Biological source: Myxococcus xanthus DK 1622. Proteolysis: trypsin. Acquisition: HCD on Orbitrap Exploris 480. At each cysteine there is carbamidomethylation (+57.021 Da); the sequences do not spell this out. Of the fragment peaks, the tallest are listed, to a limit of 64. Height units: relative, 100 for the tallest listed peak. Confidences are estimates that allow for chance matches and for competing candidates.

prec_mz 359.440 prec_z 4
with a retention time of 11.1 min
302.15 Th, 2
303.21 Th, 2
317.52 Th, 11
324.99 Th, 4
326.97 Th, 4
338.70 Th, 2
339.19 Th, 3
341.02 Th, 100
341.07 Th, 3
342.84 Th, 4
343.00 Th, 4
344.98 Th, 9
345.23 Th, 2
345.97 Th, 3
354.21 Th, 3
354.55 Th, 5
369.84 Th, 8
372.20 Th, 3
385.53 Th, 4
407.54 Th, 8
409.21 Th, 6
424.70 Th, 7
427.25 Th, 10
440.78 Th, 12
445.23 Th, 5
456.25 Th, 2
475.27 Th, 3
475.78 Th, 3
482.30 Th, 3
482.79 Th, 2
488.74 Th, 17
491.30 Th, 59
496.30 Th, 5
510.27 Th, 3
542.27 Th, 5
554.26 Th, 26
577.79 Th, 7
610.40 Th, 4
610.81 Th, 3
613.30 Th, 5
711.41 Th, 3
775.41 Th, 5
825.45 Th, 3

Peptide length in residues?
Number of residues: 12.

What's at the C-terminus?
Arginine [R].

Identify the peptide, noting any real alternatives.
{"TLIMKEEDSGRR": "99%"}

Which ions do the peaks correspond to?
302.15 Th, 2 [none]
303.21 Th, 2 [none]
317.52 Th, 11 [none]
324.99 Th, 4 [none]
326.97 Th, 4 [none]
338.70 Th, 2 [none]
339.19 Th, 3 [none]
341.02 Th, 100 [none]
341.07 Th, 3 [none]
342.84 Th, 4 [none]
343.00 Th, 4 [none]
344.98 Th, 9 [none]
345.23 Th, 2 [none]
345.97 Th, 3 [none]
354.21 Th, 3 [none]
354.55 Th, 5 [none]
369.84 Th, 8 [y9+++]
372.20 Th, 3 [none]
385.53 Th, 4 [none]
407.54 Th, 8 [y10+++]
409.21 Th, 6 [none]
424.70 Th, 7 [y7++]
427.25 Th, 10 [none]
440.78 Th, 12 [none]
445.23 Th, 5 [y11+++]
456.25 Th, 2 [none]
475.27 Th, 3 [y4]
475.78 Th, 3 [none]
482.30 Th, 3 [none]
482.79 Th, 2 [none]
488.74 Th, 17 [y8++]
491.30 Th, 59 [none]
496.30 Th, 5 [none]
510.27 Th, 3 [none]
542.27 Th, 5 [none]
554.26 Th, 26 [y9++]
577.79 Th, 7 [none]
610.40 Th, 4 [none]
610.81 Th, 3 [y10++]
613.30 Th, 5 [none]
711.41 Th, 3 [none]
775.41 Th, 5 [none]
825.45 Th, 3 [none]

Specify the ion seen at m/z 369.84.
The peak at m/z 369.84 is y9+++: the last 9 residues (MKEEDSGRR), charge 3+.

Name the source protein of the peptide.
Adenylate/guanylate cyclase domain protein (MXAN_4188, Q1D4R0), residues 339 to 350.

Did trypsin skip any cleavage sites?
Yes; the enzyme missed 2, after K5 and R11.

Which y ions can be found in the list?
y4, y7, y8, y9, y10 and y11.